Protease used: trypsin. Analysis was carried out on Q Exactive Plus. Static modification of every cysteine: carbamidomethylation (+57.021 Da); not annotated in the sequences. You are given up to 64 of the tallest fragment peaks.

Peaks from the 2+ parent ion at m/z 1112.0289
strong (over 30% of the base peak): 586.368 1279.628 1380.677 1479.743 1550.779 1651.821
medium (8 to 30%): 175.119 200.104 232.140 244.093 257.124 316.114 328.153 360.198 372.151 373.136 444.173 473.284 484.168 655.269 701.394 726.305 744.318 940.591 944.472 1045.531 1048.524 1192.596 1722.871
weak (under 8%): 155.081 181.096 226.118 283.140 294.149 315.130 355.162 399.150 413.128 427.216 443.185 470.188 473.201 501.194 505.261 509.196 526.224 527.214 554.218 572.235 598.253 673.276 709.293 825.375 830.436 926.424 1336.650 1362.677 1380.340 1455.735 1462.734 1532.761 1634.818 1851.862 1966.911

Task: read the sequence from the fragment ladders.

Neutral precursor mass: 2222.043 Da, from m/z 1112.0289 at charge 2+.

y series (read from the C-terminus; start 19.018, water plus a proton):
y1 175.119: +156.101 = R
y2 232.140: +57.021 = G
y3 360.198: +128.058 = Q
y4 473.284: +113.086 = L/I
y5 586.368: +113.084 = L/I
y6 701.394: +115.026 = D
y7 830.436: +129.042 = E
y8 944.472: +114.036 = N
y9 1045.531: +101.059 = T
y10 1192.596: +147.065 = F
y11 1279.628: +87.032 = S
y12 1380.677: +101.049 = T
y13 1479.743: +99.066 = V
y14 1550.779: +71.036 = A
y15 1651.821: +101.042 = T
y16 1722.871: +71.050 = A
From: last y ion; to: whole peptide (MH+); difference: 500.18 = a gap, left open

b ions, from the N-terminus, starting at a proton (1.007):
b ion 257.124: +256.117 = a gap consistent with Q + Q
b ion 372.151: +115.027 = D
b ion 501.194: +129.043 = E
b ion 572.235: +71.041 = A
b ion 673.276: +101.041 = T
b ion 744.318: +71.042 = A

So far the sequence reads <gap 256.117>DEATAVTSFTNEDLLQGR, with masses in place of the unread parts. I and L are not distinguished.

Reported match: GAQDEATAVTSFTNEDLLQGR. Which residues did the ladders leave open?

Gap 256.117 -> GAQ (256.117)
Peptide mass: 2222.045 Da (calculated).

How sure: high
Peak labels:
  1380.677 y12
  1479.743 y13
  1651.821 y15
  1550.779 y14
  586.368 y5
  1279.628 y11
  1045.531 y9
  1192.596 y10
  1722.871 y16
  232.140 y2
  244.093 internal QD
  360.198 y3
  701.394 y6
  726.305 b8-H2O
  372.151 b4
  944.472 y8
  473.284 y4
  444.173 internal AQDE
  655.269 b7-H2O
  175.119 y1
  200.104 internal AQ
  257.124 b3
  744.318 b8
  316.114 internal DEA
  373.136 internal QDE
  484.168 b5-NH3
  673.276 b7
  572.235 b6
  1362.677 y12-H2O
  501.194 b5
  830.436 y7
  825.375 b9-H2O
  554.218 b6-H2O
  315.130 internal AQD
  1634.818 y15-NH3
  1532.761 y14-H2O
  473.201 a5
  926.424 b10-H2O